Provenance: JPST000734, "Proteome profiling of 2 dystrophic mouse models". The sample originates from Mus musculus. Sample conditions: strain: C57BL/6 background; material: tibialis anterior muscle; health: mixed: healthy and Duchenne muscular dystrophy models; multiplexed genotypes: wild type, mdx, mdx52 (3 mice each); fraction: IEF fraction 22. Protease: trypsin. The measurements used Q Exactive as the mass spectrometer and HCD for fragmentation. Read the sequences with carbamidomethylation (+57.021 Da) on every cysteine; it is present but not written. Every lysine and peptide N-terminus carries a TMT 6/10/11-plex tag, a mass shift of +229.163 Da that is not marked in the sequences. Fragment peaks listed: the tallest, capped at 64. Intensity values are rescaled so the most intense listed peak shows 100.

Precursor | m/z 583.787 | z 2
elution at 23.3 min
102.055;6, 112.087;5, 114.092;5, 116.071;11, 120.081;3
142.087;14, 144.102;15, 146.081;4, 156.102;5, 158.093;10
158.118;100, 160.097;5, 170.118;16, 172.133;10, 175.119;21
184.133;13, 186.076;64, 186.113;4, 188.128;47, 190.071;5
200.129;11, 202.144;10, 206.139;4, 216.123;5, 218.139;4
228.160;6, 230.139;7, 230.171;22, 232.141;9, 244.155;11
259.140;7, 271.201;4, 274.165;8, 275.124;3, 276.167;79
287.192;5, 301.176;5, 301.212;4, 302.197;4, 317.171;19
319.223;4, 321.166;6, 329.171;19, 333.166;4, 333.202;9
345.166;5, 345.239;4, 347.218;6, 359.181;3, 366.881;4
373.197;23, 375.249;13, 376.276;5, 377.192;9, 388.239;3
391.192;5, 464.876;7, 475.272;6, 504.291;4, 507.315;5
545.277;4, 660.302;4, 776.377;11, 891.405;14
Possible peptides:
1. GTSWDDTR: 99%
Modifications: only the fixed ones
Chemical formula: C46[13C]4H76N13[15N]O18
Matched intensity: 25%
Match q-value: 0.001
Protein: DnaJ homolog subfamily C member 30, mitochondrial (Dnajc30, P59041)
Organism: Mus musculus
Observed mass: 1165.559 Da
Fragment ions: 276.167 y2; 230.171 cleaved tag; 175.119 y1; 891.405 b6; 776.377 b5; 158.093 y1-NH3; 259.140 y2-NH3; 475.272 b3; 391.192 y3; 112.087 imm(R-NH3); 287.192 b1; 388.239 b2